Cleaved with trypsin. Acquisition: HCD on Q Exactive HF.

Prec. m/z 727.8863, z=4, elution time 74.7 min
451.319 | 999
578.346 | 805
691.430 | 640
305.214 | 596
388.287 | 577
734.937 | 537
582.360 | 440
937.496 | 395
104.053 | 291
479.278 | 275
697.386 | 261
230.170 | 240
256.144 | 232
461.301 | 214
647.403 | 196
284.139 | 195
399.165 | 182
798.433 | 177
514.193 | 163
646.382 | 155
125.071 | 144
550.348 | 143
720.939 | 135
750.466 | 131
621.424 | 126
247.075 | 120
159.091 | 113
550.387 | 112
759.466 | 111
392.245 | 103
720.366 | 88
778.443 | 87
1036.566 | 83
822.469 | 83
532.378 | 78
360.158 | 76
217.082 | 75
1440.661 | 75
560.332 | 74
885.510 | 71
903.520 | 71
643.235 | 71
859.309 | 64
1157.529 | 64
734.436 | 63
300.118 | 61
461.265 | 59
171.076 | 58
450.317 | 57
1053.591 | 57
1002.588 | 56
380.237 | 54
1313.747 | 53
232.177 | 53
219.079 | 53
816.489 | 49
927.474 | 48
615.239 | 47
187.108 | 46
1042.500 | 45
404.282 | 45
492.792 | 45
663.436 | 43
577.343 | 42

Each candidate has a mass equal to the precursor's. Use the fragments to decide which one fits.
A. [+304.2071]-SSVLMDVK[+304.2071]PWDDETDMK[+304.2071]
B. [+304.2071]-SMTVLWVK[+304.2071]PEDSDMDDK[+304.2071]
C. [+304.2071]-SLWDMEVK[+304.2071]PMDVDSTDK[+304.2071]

Answer: A
Series b and y, matched ions: 16 for A, 2 for B and 3 for C.

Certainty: very high, 99%
Ion assignments: 451.319 y1, 582.360 y2, 697.386 y3, 798.433 y4, 927.474 y5, 1042.500 y6, 1157.529 y7, 1440.661 y9, 392.245 b1, 479.278 b2, 578.346 b3, 691.430 b4, 822.469 b5, 937.496 b6, 1036.566 b7, 734.937 b8(2+), 461.265 b2-H2O, 560.332 b3-H2O, 550.348 a3, 663.436 a4, 187.108 internal SV, 217.082 internal TD, 219.079 internal MD-CO, 247.075 internal MD, 256.144 internal PW-CO, 284.139 internal PW, 360.158 internal LMD, 399.165 internal PWD, 514.193 internal PWDD, 532.378 internal VK[+304.2071], 643.235 internal PWDDE, 647.403 internal DVK[+304.2071], 778.443 internal MDVK[+304.2071], 104.053 immonium M, 159.091 immonium W, 305.214 tag ion
Further peaks fit a co-eluting peptide: [+304.2071]-VNQIGSVTESIEAVK[+304.2071], 3+, precursor 728.09. Ions: 550.387 y2, 621.424 y3, 646.382 b3, 750.466 y4, 759.466 b4, 816.489 b5, 903.520 b6, 1002.588 b7